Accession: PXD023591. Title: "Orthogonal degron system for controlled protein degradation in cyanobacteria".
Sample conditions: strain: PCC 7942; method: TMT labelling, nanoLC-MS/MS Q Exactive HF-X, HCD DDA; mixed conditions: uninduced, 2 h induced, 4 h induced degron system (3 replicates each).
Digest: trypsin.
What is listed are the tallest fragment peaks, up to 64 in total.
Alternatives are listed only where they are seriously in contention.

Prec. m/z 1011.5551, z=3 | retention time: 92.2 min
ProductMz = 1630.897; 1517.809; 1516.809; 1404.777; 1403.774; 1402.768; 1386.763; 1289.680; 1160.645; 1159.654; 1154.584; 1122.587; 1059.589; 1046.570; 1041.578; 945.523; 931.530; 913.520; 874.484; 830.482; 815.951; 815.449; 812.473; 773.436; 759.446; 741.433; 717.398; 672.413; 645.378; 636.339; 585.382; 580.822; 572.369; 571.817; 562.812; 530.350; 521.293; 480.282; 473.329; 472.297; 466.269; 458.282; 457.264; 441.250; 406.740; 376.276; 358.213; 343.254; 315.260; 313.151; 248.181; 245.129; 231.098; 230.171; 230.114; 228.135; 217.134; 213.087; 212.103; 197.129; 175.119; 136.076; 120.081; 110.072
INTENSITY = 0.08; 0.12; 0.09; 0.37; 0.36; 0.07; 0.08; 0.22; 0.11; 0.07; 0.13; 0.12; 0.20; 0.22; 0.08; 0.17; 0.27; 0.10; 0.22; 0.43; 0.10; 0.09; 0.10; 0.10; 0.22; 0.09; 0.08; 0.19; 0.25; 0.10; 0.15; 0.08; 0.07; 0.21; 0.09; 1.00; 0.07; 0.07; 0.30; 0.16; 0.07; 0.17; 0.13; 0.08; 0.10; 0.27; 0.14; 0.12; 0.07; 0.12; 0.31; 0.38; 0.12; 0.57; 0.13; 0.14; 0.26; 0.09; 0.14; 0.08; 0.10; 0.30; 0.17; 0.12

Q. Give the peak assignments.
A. 376.276: y1 +K(tmt); 473.329: y2 +P; 530.350: y3 +G; 645.378: y4 +D; 773.436: y5 +Q; 874.484: y6 +T; 945.523: y7 +A; 1046.570: y8 +T; 1159.654: y9 +I; 1403.774: y11 +PF; 1630.897: y13 +NL; 815.951: y13^2; 343.254: b1 +(tmt)-I; 472.297: b2 +E; 585.382: b3 +L; 672.413: b4 +S; 759.446: b5 +S; 830.482: b6 +A; 931.530: b7 +T; 1059.589: b8 +Q; 1160.645: b9 +T; 1289.680: b10 +E; 1402.768: b11 +I; 1516.809: b12 +N; 571.817: y9-NH3^2; 741.433: b5-H2O; 812.473: b6-H2O; 913.520: b7-H2O; 1041.578: b8-H2O; 315.260: a1; 212.103: int(TQ-H2O); 213.087: int(TE-H2O); 217.134: int(PF-CO); 228.135: int(IN); 230.114: int(TQ); 231.098: int(TE); 245.129: int(PF); 358.213: int(LPF); 120.081: immonium F; 230.171: tag ion; 1404.777: y11+i; 1517.809: b12+i

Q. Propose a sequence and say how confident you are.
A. (tmt)-IELSSATQTEINLPFITATQDGPK(tmt) (confident, 99%)